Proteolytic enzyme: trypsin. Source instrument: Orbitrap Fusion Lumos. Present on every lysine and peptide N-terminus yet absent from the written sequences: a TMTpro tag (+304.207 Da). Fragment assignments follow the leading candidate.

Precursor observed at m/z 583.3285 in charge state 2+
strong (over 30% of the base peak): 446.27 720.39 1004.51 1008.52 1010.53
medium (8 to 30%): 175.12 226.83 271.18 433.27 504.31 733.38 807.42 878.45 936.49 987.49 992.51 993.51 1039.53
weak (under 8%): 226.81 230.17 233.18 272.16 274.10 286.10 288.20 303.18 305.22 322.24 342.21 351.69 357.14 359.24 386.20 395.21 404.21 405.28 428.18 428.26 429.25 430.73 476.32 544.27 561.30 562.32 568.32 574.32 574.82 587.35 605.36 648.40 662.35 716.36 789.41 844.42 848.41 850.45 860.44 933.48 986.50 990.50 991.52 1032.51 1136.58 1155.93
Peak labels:
y(1) +R: 175.12
y(2) +L: 288.20
y(3) +A: 359.24
y(4) +S: 446.27
y(5) +D: 561.30
y(6) +T: 662.35
y(7) +A: 733.38
b(1) +Q: 433.27
b(2) +A: 504.31
b(3) +T: 605.36
b(4) +D: 720.39
b(5) +S: 807.42
b(6) +A: 878.45
y(2)-NH3: 271.18
y(3)-NH3: 342.21
y(4)-H2O: 428.26
y(4)-NH3: 429.25
y(5)-NH3: 544.27
y(7)-NH3: 716.36
b(3)-H2O: 587.35
b(5)-H2O: 789.41
b(6)-H2O: 860.44
a(1): 405.28
a(2): 476.32
a(6): 850.45
p-H2O++: 574.32
p-NH3++: 574.82
int SAL: 272.16
int DSA: 274.10
intact tag: 305.22
Putative IDs: {"QATDSALR": "very high"}
PTMs: only the fixed ones
Calculated mass: 1164.6423 Da
Precursor error: +0.1 ppm
Share of listed intensity explained: 46%
Bond coverage: 7 of 7
Observed mass: 1164.642 Da
Residues the ladder does not order: none